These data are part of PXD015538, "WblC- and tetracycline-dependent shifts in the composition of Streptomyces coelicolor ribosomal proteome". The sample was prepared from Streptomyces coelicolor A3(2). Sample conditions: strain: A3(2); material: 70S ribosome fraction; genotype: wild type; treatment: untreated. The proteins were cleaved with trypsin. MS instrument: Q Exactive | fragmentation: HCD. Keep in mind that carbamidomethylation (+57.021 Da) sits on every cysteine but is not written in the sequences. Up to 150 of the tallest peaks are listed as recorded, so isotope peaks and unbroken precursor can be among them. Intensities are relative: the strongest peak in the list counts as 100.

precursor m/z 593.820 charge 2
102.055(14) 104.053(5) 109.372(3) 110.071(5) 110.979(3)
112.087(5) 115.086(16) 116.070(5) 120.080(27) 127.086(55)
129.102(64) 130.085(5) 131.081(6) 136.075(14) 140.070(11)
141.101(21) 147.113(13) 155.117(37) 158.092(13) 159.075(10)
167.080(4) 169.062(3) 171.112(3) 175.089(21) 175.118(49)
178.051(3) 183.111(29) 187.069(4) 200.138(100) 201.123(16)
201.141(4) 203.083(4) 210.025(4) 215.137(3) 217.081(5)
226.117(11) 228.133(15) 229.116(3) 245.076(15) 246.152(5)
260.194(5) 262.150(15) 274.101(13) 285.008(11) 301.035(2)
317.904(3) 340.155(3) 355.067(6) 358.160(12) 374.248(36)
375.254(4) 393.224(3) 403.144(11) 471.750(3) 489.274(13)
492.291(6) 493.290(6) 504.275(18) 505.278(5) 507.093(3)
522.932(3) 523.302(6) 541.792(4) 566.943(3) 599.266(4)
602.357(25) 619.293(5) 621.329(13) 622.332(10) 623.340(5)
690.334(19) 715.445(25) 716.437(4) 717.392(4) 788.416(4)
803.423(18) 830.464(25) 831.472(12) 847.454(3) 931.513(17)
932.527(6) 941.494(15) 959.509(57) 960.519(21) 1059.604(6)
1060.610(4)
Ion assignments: 175.118 -> y1, 246.152 -> y2, 374.248 -> y3, 489.274 -> y4, 602.357 -> y5, 715.445 -> y6, 830.464 -> y7, 959.509 -> y8, 228.133 -> b2, 941.494 -> b8, 158.092 -> y1-NH3, 471.750 -> y8-NH3(2+), 200.138 -> a2, 358.160 -> int(IED), 102.055 -> imm(E), 112.087 -> imm(R-NH3), 201.141 -> a2 iso1, 375.254 -> y3 iso1, 831.472 -> y7 iso1, 960.519 -> y8 iso1
Possible peptides:
1) NIEDLLDKAR, 0.99
Mods: none
Formula: C50H87N15O18
Monoisotopic mass: 1185.6354 Da
Cleavages seen: 8 of 9
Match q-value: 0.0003
Protein match: Ribosome-binding factor A (rbfA, Q9Z527)
Residues: 105-114
Species: Streptomyces coelicolor
Precursor neutral mass: 1185.625 Da
Likely also present: AMSADEIKKLADLESR, charge 3, m/z 592.97; its peaks: 203.083 -> b2, 262.150 -> y2, 504.275 -> y4, 690.334 -> y6, 803.423 -> y7, 931.513 -> y8, 1059.604 -> y9